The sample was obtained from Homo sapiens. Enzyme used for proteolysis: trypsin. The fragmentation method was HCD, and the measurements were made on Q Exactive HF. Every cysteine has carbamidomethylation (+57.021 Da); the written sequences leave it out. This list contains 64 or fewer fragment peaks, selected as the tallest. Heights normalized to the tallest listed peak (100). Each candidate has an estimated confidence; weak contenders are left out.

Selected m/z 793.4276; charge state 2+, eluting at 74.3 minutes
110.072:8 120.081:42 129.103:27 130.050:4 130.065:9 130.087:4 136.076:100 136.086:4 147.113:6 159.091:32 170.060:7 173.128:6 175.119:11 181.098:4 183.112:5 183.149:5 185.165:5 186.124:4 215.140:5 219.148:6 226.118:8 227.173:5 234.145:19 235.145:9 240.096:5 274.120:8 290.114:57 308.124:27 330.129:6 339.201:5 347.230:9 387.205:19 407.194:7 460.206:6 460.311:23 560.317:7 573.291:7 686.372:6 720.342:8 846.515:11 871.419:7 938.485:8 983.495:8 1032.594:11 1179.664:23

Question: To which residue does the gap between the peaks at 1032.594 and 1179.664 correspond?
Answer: Subtraction gives 147.070, which matches the residue mass of phenylalanine (F) (147.068).

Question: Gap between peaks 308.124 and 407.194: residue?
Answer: Difference 99.070, in line with valine (V) (residue mass 99.068).

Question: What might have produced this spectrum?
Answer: {"GSYVFWCLLLISK": 0.99}

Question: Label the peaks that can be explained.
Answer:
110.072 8 unknown
120.081 42 imm. F
129.103 27 y1-H2O
130.050 4 unknown
130.065 9 unknown
130.087 4 y1-NH3
136.076 100 imm. Y
136.086 4 unknown
147.113 6 y1
159.091 32 imm. W
170.060 7 unknown
173.128 6 unknown
175.119 11 unknown
181.098 4 unknown
183.112 5 unknown
183.149 5 unknown
185.165 5 unknown
186.124 4 unknown
215.140 5 unknown
219.148 6 unknown
226.118 8 unknown
227.173 5 unknown
234.145 19 y2
235.145 9 unknown
240.096 5 unknown
274.120 8 unknown
290.114 57 b3-H2O
308.124 27 b3
330.129 6 unknown
339.201 5 unknown
347.230 9 y3
387.205 19 int CLL
407.194 7 b4
460.206 6 int WCL
460.311 23 y4
560.317 7 unknown
573.291 7 int WCLL
686.372 6 unknown
720.342 8 unknown
846.515 11 y7
871.419 7 unknown
938.485 8 unknown
983.495 8 unknown
1032.594 11 y8
1179.664 23 y9

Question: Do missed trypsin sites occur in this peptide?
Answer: No, none.

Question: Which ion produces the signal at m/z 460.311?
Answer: m/z: 460.311 | Ion: y4 | Description: the last 4 residues (LISK), charge 1+

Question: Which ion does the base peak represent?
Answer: m/z 136.076 is identified as imm. Y, representing the immonium ion of tyrosine.

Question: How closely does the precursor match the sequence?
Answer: m/z (calc) = 793.4260; error = +2.0 ppm.